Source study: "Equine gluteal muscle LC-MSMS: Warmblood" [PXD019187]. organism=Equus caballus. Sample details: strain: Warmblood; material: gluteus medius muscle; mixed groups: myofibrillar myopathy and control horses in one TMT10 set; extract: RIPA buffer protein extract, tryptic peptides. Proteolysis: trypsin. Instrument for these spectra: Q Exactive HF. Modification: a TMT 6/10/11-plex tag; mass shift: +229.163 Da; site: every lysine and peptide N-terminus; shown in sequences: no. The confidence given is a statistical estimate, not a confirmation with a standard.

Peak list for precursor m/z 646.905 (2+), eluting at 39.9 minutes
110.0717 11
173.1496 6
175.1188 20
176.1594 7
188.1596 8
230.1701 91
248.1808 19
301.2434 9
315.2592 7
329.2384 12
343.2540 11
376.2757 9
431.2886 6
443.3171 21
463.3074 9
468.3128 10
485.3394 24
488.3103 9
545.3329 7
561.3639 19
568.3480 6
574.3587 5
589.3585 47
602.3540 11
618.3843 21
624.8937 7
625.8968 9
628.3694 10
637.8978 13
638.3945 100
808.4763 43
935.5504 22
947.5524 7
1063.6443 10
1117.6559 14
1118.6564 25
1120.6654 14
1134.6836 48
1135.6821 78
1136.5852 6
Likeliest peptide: VRPTFSK, 99%
Backbone bonds with an ion: 4 of 6
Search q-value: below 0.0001
Organism: Equus caballus
Neutral mass: 1291.795 Da
Stretches of unproven order: P3-F5
Fragment ions:
110.0717 11 none
173.1496 6 none
175.1188 20 none
176.1594 7 none
188.1596 8 none
230.1701 91 whole tag
248.1808 19 none
301.2434 9 a1
315.2592 7 none
329.2384 12 b1
343.2540 11 none
376.2757 9 y1
431.2886 6 none
443.3171 21 none
463.3074 9 y2
468.3128 10 b2-NH3
485.3394 24 b2
488.3103 9 none
545.3329 7 none
561.3639 19 none
568.3480 6 none
574.3587 5 none
589.3585 47 none
602.3540 11 none
618.3843 21 none
624.8937 7 none
625.8968 9 none
628.3694 10 none
637.8978 13 precursor-H2O^2+
638.3945 100 precursor-NH3^2+
808.4763 43 y5
935.5504 22 none
947.5524 7 y6-NH3
1063.6443 10 none
1117.6559 14 none
1118.6564 25 none
1120.6654 14 none
1134.6836 48 none
1135.6821 78 none
1136.5852 6 none